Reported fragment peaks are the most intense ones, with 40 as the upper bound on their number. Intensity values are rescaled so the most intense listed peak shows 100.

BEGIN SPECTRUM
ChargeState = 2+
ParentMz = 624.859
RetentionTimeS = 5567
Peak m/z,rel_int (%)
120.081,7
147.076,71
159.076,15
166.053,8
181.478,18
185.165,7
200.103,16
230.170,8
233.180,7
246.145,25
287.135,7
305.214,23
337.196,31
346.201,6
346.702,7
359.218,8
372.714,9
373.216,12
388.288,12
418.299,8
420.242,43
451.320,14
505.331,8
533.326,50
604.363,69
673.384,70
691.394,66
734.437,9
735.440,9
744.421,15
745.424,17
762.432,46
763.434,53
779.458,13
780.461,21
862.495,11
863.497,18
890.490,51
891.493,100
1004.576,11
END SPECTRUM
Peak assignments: 147.076 y1; 159.076 int(AS); 200.103 int(AQ); 246.145 y2; 287.135 int(SAQ); 305.214 cleaved tag; 420.242 b1; 505.331 a2; 533.326 b2; 604.363 b3; 673.384 b4-H2O; 691.394 b4; 734.437 a5; 744.421 b5-H2O; 762.432 b5; 862.495 a6; 890.490 b6
Assignment: [+304.2071]-DLASAQLVQ, probability 99%
PTMs: a TMTpro tag on the N-terminus
Formula: C48[13C]7H94N12[15N]2O18
Intensity explained: 60%

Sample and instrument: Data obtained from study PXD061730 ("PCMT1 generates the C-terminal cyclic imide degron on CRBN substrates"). Organisms in this study: Homo sapiens and Mus musculus. The sample: run type: fraction series; material: hippocampus; tmt channels: wild type and Crbn knockout mice (4 each); fraction: 4. Protease for the digest: trypsin. Note that the data were acquired on Orbitrap Eclipse with HCD fragmentation.